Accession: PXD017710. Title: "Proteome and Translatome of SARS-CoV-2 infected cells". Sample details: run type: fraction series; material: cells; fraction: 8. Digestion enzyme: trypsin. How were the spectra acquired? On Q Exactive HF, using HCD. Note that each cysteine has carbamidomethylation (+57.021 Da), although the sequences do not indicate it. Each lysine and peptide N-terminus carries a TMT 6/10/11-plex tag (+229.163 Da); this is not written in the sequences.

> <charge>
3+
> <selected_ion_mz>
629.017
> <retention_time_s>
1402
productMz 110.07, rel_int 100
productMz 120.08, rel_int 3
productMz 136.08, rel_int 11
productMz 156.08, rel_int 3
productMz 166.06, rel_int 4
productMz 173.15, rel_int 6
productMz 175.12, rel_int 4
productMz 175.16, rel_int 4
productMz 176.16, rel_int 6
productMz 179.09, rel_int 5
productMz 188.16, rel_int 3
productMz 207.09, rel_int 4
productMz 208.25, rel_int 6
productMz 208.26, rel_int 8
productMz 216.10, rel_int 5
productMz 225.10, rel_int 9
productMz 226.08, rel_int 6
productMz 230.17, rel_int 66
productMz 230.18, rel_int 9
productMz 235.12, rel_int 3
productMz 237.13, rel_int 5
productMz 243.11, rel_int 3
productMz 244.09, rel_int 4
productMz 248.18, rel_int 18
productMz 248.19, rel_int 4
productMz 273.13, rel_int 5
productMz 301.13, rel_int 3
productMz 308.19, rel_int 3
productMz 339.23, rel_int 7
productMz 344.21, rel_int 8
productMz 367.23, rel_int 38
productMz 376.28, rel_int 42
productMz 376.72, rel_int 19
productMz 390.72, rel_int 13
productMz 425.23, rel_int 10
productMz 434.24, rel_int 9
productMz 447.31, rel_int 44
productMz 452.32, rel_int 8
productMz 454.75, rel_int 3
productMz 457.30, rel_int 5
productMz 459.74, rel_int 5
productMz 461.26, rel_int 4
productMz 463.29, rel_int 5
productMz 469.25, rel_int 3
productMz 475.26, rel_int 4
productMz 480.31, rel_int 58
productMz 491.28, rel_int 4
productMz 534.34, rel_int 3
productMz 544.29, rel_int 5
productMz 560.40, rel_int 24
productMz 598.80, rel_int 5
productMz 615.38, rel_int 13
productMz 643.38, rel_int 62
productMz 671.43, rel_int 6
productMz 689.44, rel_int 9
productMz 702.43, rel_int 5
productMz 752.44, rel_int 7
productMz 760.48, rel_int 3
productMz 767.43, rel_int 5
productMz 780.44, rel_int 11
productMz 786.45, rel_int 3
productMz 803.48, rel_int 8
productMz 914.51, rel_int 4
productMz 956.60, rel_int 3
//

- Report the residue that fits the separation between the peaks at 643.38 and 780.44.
  The separation is 137.06, consistent with histidine (H) at residue mass 137.06.

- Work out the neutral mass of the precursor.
  Applying (m/z − 1.00728) × 3 yields 1884.029 Da.

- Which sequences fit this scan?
  * HLYHSSQNELAK (99%)

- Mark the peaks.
  110.07 -> imm(H), 136.08 -> imm(Y), 207.09 -> int HS-H2O, 216.10 -> int SQ, 225.10 -> int HS, 226.08 -> int NE-H2O, 230.17 -> whole tag, 243.11 -> int QN, 244.09 -> int NE, 273.13 -> int YH-CO, 301.13 -> int YH, 339.23 -> a1, 367.23 -> b1, 376.28 -> y1, 390.72 -> b4^2, 425.23 -> b5-H2O^2, 434.24 -> b5^2, 447.31 -> y2, 452.32 -> a2, 469.25 -> y10^3, 480.31 -> b2, 560.40 -> y3, 598.80 -> b8^2, 615.38 -> a3, 643.38 -> b3, 671.43 -> y4-H2O, 689.44 -> y4, 752.44 -> a4, 780.44 -> b4, 786.45 -> y5-NH3, 803.48 -> y5, 914.51 -> y6-NH3